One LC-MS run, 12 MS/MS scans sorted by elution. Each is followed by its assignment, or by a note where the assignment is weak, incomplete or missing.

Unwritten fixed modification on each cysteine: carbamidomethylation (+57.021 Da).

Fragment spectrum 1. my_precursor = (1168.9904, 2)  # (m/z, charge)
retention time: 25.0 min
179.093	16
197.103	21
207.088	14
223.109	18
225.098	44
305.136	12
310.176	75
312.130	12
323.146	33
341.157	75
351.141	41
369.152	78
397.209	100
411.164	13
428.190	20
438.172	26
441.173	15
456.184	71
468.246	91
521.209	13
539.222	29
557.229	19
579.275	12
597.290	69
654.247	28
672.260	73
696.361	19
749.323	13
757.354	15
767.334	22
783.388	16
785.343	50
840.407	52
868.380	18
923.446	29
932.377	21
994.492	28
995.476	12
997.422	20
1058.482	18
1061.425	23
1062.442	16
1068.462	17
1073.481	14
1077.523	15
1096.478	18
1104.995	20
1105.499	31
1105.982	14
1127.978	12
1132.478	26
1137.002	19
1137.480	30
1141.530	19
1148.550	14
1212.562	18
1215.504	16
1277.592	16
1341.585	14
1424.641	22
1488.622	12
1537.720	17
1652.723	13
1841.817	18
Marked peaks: 197.10: int(SH-CO), 207.09: int(SH-H2O), 225.10: int(SH), 310.18: y2+, 312.13: int(SSH), 341.16: a4+, 351.14: b4-H2O+, 369.15: b4+, 397.21: y3+, 428.19: a5+, 438.17: b5-H2O+, 441.17: int(HSTD), 456.18: b5+, 468.25: y4+, 539.22: b6-H2O+, 557.23: b6+, 579.28: y5-H2O+, 597.29: y5+, 654.25: b7-H2O+, 672.26: b7+, 696.36: y6+, 767.33: b8-H2O+, 783.39: y7+, 785.34: b8+, 840.41: y8+, 868.38: b9-CH4SO+, 932.38: b9+, 997.42: b10-CH4SO+, 1061.43: b10+, 1068.46: b11-CH4SO+
Best hit: GSSHSTDLM(ox)EAM(diox)AMGSVEASYK
Reliability: 65%
Other contenders: GSSHSTDLM(ox)EAMAM(diox)GSVEASYK, probability 25%
The site of the modification is ambiguous.
Protein match: Pyruvate kinase PKM (PKM, P11979)

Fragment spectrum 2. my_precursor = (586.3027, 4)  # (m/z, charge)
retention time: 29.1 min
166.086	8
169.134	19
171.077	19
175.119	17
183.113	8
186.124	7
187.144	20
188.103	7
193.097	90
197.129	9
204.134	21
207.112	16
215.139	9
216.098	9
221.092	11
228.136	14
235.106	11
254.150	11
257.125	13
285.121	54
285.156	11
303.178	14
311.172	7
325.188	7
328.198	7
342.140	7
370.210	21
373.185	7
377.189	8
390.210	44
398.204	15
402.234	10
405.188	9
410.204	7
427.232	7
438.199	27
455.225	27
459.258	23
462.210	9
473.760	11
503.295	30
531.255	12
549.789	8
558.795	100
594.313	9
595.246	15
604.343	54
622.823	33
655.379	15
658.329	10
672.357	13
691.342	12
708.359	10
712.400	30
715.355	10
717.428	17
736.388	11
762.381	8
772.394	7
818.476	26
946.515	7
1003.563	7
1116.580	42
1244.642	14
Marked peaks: 169.13: int(PV-CO), 171.08: int(P(ox)G), 186.12: y2-H2O+, 193.10: a2+, 197.13: int(PV), 204.13: y2+, 221.09: b2+, 228.14: int(NI), 254.15: int(GPV), 285.12: int(P(ox)GN), 285.16: int(GNI), 311.17: int(GPVG), 325.19: int(PVGA), 398.20: int(P(ox)GNI), 402.23: y4+, 405.19: int(P(ox)GPH), 455.23: int(P(ox)GNIG), 459.26: y5+, 462.21: int(P(ox)GPHG), 473.76: y10++, 549.79: y12-H2O++, 558.80: y12++, 594.31: y13++, 622.82: y14++, 655.38: y7+, 672.36: y15++, 712.40: y8+, 736.39: y17++, 946.52: y10+, 1116.58: y12+, 1244.64: y14+
Best hit: GYP(ox)GNIGPVGAVGAP(ox)GPHGPVGPTGK
Reliability: 65%

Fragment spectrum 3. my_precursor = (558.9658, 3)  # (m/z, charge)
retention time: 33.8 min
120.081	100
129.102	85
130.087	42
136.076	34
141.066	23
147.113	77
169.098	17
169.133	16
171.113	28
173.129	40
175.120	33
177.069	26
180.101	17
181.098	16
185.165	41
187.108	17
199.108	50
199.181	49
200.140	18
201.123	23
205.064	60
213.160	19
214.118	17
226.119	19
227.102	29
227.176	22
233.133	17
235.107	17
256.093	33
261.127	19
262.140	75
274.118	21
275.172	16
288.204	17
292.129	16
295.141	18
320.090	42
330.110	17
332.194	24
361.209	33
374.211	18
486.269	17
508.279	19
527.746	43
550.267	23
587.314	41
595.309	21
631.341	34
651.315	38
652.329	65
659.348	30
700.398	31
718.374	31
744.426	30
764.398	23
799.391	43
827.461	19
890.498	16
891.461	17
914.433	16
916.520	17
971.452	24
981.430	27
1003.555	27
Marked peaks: 129.10: y1-H2O+, 130.09: y1-NH3+, 147.11: y1+, 214.12: b2+, 275.17: y2+, 332.19: y3+, 486.27: y5-CH4SO+, 550.27: y5+, 587.31: y6-CH4SO+, 651.32: y6+, 700.40: y7-CH4SO+, 764.40: y7+
Best hit: VNSVNPTVVLTAM(ox)GQK isolated at M+1
Reliability: 40%
Other contenders: VNSVN(deam)PTVVLTAM(ox)GQK, probability 40%; VN(deam)SVNPTVVLTAM(ox)GQK, probability 5%
Protein match: Carbonyl reductase [NADPH] 2-like (A0ABI7Y459)

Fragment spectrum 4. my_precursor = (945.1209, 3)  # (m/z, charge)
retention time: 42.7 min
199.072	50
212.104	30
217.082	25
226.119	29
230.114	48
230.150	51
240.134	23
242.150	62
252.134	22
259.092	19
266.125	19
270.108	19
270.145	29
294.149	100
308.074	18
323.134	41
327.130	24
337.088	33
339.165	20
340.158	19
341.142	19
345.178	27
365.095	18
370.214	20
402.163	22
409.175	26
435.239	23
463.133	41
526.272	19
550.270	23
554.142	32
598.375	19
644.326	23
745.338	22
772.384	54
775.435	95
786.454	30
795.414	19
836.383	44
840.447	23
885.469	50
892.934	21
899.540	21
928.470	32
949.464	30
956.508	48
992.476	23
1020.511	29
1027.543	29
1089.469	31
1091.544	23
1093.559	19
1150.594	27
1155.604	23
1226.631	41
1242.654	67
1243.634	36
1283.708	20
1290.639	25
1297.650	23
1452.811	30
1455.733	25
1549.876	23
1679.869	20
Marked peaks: 199.07: b2-H2O+, 217.08: b2+, 230.15: y2-CH4SO+, 242.15: int(ALG), 252.13: int(APT-H2O), 266.13: int(GHA), 270.15: int(APT), 294.15: y2+, 327.13: b3-H2O+, 345.18: y3-CH4SO+, 402.16: b4+, 409.18: y3+, 644.33: y6-CH4SO+, 772.38: y8-CH4SO+, 836.38: y8+, 885.47: y9-CH4SO+, 949.46: y9+, 956.51: y10-CH4SO+, 1020.51: y10+, 1089.47: b10+, 1093.56: y11-CH4SO+, 1150.59: y12-CH4SO+, 1297.65: y13-CH4SO+, 1679.87: y17-CH4SO+
Best hit: DTQGTEEEKAPTALFGHALGAGLEDM(ox)K isolated at M+1
Reliability: 90%
Calculated mass: 2831.3284 Da
Backbone bonds with an ion: 8 of 26
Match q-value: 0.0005
Protein match: Microtubule-associated protein (MAP2, A0ABI7YUH5)

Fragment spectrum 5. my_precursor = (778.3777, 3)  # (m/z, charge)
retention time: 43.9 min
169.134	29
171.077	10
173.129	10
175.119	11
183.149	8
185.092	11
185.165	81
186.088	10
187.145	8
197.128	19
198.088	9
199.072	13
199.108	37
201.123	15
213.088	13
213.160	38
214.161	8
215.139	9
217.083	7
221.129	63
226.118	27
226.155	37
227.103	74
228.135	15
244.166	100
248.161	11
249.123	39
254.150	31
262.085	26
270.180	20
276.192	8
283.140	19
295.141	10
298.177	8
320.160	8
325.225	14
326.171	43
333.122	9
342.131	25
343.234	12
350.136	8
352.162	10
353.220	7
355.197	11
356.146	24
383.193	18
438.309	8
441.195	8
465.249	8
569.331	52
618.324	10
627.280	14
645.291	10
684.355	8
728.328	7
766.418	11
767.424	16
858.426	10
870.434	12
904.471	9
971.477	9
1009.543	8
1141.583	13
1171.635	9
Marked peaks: 185.17: a2+, 213.16: b2+, 226.16: y2-H2O+, 244.17: y2+, 254.15: int(VGP), 270.18: b3+, 283.14: int(GPQ), 325.23: y3-H2O+, 326.17: int(PEV), 342.13: int(DPE), 343.23: y3+, 441.20: int(DPEV), 569.33: y5+, 684.36: y6+, 870.43: y7+, 971.48: y8+
Best hit: LVGPQSITCSESTTWDPEVPK isolated at M+2
Reliability: 80%
Other contenders: LVGPQ(deam)SITCSESTTWDPEVPK isolated at M+1, probability 10%
Deamidation and a 13C precursor both add about 1 Da.
Protein match: Sushi domain-containing protein (A0ABI7W889)

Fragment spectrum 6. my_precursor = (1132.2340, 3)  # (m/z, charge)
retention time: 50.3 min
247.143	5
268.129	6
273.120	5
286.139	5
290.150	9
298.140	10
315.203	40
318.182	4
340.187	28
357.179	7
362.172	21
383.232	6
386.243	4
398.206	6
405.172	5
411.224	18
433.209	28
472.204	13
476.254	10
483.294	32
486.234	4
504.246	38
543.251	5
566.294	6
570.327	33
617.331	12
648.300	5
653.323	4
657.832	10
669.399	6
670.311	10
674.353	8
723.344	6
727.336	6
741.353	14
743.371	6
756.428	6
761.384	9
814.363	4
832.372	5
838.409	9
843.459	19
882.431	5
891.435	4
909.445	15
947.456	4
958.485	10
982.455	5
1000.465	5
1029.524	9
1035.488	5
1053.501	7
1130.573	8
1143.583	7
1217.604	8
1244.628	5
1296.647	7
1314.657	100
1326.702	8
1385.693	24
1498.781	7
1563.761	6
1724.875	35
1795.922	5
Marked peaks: 247.14: int(VF), 268.13: int(PST-H2O), 273.12: int(SGQ), 286.14: int(PST), 290.15: int(FAA), 298.14: int(APE), 315.20: y3+, 318.18: int(VFA), 340.19: int(PEL), 357.18: int(APST), 362.17: b3+, 386.24: y4+, 398.21: int(PTAGA), 411.22: int(APEL), 433.21: b4+, 472.20: int(PSTAD), 476.25: a5+, 483.29: y5+, 486.23: b5-H2O+, 504.25: b5+, 570.33: y6+, 617.33: b6+, 657.83: y14++, 669.40: y7+, 674.35: b7+, 743.37: b8-H2O+, 756.43: y8+, 761.38: b8+, 843.46: y9+, 958.49: y10+, 1029.52: y11+, 1130.57: y12+, 1217.60: y13+, 1296.65: y14-H2O+, 1314.66: y14+, 1385.69: y15+, 1498.78: y16+, 1724.88: y18+, 1795.92: y19+
Best hit: DVFAALGSPAPTAGASGQAPELAPSTADSSVSPAPAK isolated at M+1
Reliability: 95%
Other contenders: DVFAALGSPAPTAGASGQ(deam)APELAPSTADSSVSPAPAK, probability 5%
Deamidation and a 13C precursor both add about 1 Da.
Calculated mass: 3392.6736 Da
Backbone bonds with an ion: 22 of 36
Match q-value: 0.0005
Protein match: Neural cell adhesion molecule 1 (NCAM1, A0ABI7ZJP6)

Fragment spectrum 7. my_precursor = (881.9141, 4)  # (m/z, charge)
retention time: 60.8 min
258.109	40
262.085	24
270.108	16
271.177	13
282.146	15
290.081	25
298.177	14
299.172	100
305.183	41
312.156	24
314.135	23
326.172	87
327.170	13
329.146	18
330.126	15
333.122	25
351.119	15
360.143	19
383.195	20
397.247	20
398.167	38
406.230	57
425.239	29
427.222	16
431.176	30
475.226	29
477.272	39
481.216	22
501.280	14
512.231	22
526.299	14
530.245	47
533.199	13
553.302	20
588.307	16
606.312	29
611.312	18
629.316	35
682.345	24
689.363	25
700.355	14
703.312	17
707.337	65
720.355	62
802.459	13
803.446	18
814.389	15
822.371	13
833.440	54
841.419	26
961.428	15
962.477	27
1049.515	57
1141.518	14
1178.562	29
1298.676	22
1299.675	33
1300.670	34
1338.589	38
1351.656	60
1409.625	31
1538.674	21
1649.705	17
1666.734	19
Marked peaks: 258.11: int(QE), 262.09: int(NM(ox)), 290.08: int(CE), 305.18: y3+, 312.16: b3-H2O+, 314.14: int(TPD), 326.17: int(PDL), 329.15: int(QEA), 333.12: int(ANM(ox)), 360.14: int(TEE), 406.23: y4+, 425.24: int(PDLV), 427.22: int(LTPD), 431.18: int(TEEA), 477.27: y5+, 512.23: b5-H2O+, 530.25: b5+, 553.30: int(PDLVQ), 588.31: y6-H2O+, 606.31: y6+, 611.31: b6-H2O+, 629.32: b6+, 682.35: b7-H2O+, 700.36: b7+, 720.36: y7+, 814.39: b8+, 833.44: y8+, 961.43: b9+, 962.48: y9+, 1049.52: y10+, 1178.56: y11+, 1338.59: y12+, 1409.63: y13+, 1538.67: y14+, 1649.71: y15-NH3+, 1666.73: y15+
Best hit: VTEEAVANM(ox)AEGLTPDLVQEACESELNEATGTK isolated at M+2
Reliability: 95%
Calculated mass: 3521.6025 Da
Backbone bonds with an ion: 18 of 32
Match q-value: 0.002
Protein match: Reticulon (RTN4, A0ABI7VS56)

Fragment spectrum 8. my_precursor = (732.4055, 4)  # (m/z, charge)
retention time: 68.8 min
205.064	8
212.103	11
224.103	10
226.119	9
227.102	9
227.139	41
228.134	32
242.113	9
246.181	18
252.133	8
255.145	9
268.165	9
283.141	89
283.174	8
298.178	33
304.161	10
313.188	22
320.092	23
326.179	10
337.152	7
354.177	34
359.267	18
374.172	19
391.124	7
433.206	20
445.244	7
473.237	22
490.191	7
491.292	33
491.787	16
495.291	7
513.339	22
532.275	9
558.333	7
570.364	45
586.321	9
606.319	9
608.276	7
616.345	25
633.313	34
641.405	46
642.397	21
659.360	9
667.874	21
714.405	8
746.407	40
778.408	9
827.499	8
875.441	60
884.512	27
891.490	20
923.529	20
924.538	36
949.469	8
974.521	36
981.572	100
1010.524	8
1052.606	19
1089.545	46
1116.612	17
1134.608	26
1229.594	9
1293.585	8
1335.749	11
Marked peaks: 212.10: int(GPG), 224.10: int(PSG-H2O), 226.12: int(APG), 228.13: int(VAG), 242.11: int(PSG), 246.18: y2+, 252.13: b3+, 268.17: int(PGL), 283.14: int(PGQ), 354.18: int(PGQA), 359.27: y3+, 491.29: y11++, 513.34: y5+, 570.36: y6+, 606.32: b7+, 641.41: y7+, 659.36: b8-H2O+, 667.87: y15++, 778.41: b9+, 827.50: y9+, 884.51: y10+, 891.49: b10+, 981.57: y11+, 1052.61: y12+, 1116.61: b13-H2O+, 1134.61: b13+
Best hit: GPPPSGIATLVSGIAGGGTPGQAPGSVAGPGLVK isolated at M+2
Reliability: 90%
Calculated mass: 2923.5767 Da
Backbone bonds with an ion: 15 of 33
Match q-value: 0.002
Protein match: Dynactin subunit 1 (DCTN1, A0ABI7Y8T0)

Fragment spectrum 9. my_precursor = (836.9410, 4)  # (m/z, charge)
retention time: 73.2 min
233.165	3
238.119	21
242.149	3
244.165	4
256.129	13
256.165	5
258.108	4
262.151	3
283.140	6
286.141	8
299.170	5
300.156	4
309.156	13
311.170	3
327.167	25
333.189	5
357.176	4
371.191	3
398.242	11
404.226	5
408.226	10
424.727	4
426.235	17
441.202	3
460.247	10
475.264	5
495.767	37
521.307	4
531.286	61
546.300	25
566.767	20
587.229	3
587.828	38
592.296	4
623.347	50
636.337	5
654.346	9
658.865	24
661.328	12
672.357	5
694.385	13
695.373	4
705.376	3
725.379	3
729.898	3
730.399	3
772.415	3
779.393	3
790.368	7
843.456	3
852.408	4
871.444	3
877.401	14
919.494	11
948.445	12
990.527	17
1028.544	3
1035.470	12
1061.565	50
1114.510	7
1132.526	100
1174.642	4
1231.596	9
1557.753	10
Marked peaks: 238.12: int(PGT-H2O), 242.15: int(AAV), 256.13: int(PGT), 256.17: int(AAL), 258.11: int(DAA), 262.15: y2+, 286.14: int(VGE), 311.17: int(PGVG), 327.17: int(PGTA), 333.19: y3+, 357.18: int(AAVD), 404.23: y4+, 408.23: int(PPAAA), 426.24: int(PGTAV), 475.26: y5+, 521.31: int(PPAAAL), 546.30: y6+, 566.77: y12++, 587.23: int(PSASED), 636.34: b7-H2O+, 654.35: b7+, 661.33: y7+, 790.37: y8+, 877.40: y9+, 919.49: b10+, 948.45: y10+, 990.53: b11+, 1035.47: y11+, 1061.57: b12+, 1114.51: y12-H2O+, 1132.53: y12+, 1174.64: b13+, 1231.60: y13+, 1557.75: y17+
Best hit: LPGVGETPPAAALAAAAVDLPGTAVPSASEDAAAASR isolated at M+2
Reliability: 99%
Calculated mass: 3341.7103 Da
Backbone bonds with an ion: 18 of 36
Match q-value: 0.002
Protein match: Solute carrier family 12 member 2 (SLC12A2, A0ABI7YV03)

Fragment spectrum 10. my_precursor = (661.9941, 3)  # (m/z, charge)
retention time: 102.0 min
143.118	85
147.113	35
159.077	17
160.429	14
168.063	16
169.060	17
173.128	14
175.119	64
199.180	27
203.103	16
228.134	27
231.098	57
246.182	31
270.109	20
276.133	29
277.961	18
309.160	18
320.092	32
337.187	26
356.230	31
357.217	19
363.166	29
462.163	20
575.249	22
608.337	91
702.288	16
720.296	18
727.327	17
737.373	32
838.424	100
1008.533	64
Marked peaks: 147.11: y1+, 159.08: a2+, 169.06: b2-H2O+, 203.10: int(TE-CO), 228.13: int(QV), 231.10: int(TE), 246.18: y2+, 270.11: b3-H2O+, 276.13: int(FQ), 320.09: int(GDM(ox)), 356.23: y3-H2O+, 357.22: y3-NH3+, 363.17: int(SFQ), 608.34: y5+, 702.29: b7-H2O+, 720.30: b7+, 727.33: b8-CH4SO+, 737.37: y6+, 838.42: y7+, 1008.53: y9+
Best hit: EGTIGDM(ox)AALGITESFQVK isolated at M+1
Reliability: 90%
Calculated mass: 1981.9667 Da
Backbone bonds with an ion: 7 of 18
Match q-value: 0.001
Protein match: T-complex protein 1 subunit beta (CCT2, A0ABI7WXP9)

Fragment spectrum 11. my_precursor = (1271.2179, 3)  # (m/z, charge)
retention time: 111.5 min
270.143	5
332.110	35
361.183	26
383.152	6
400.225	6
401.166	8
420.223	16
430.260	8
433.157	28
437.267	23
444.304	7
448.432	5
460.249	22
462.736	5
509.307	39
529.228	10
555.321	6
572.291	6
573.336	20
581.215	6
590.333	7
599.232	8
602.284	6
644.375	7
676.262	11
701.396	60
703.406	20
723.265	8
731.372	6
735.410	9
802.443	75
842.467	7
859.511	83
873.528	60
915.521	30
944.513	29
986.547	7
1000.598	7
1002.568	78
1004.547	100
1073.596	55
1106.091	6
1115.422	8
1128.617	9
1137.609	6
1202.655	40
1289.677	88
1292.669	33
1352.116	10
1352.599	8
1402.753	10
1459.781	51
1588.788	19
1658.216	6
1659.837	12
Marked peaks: 332.11: b3+, 361.18: y3+, 401.17: int(DTPS), 433.16: b4+, 460.25: y4+, 529.23: int(PSSEQ), 555.32: y5-H2O+, 573.34: y5+, 599.23: b6-H2O+, 644.38: y6+, 676.26: int(PSSEQM(ox)), 701.40: y7+, 802.44: y8+, 915.52: y9+, 1002.57: y10+, 1073.60: y11+, 1202.66: y12+, 1289.68: y13+, 1352.12: y26++, 1402.75: y14+, 1459.78: y15+, 1659.84: y17+
Best hit: SEDTPSSEQM(ox)PDDHEESSFAEGLSEASLTGALVEGR isolated at M+1
Reliability: 80%
Other contenders: SEDTPSSEQ(deam)M(ox)PDDHEESSFAEGLSEASLTGALVEGR, probability 10%; SEDTP(ox)SSEQMPDDHEESSFAEGLSEASLTGALVEGR isolated at M+1, probability 5%
Protein match: Caveolae associated protein 2 (CAVIN2, A0ABI7XUL2)

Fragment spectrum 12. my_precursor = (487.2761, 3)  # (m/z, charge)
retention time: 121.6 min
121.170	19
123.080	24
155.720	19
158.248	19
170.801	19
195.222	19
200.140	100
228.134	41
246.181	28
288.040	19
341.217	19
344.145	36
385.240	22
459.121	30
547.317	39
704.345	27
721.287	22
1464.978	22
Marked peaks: 200.14: a2+, 228.13: b2+, 246.18: y2+, 341.22: b3+, 344.15: int(IDD), 704.35: y6+
Best hit: NIITSIIDDLDVK isolated at M+1
Reliability: 85%
Calculated mass: 1457.7977 Da
Backbone bonds with an ion: 4 of 12
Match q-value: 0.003
Protein match: VWFA domain-containing protein (COL6A6, A0ABI7ZNB0)

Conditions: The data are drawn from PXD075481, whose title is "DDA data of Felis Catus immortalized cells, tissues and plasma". Organism(s): Felis catus. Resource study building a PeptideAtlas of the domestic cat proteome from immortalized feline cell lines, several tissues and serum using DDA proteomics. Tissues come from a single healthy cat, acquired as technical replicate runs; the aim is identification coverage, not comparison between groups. Tissue homogenized in 8 M urea, reduced (TCEP), alkylated (iodoacetamide), trypsin digested, C18 cleaned; nanoLC DDA on Q Exactive HF, mostly 4 h gradients, three replicate runs per tissue. Recorded for this sample: material: brain tissue; health: healthy. enzyme=trypsin. Instrument used: Q Exactive HF. Fragmentation used: HCD.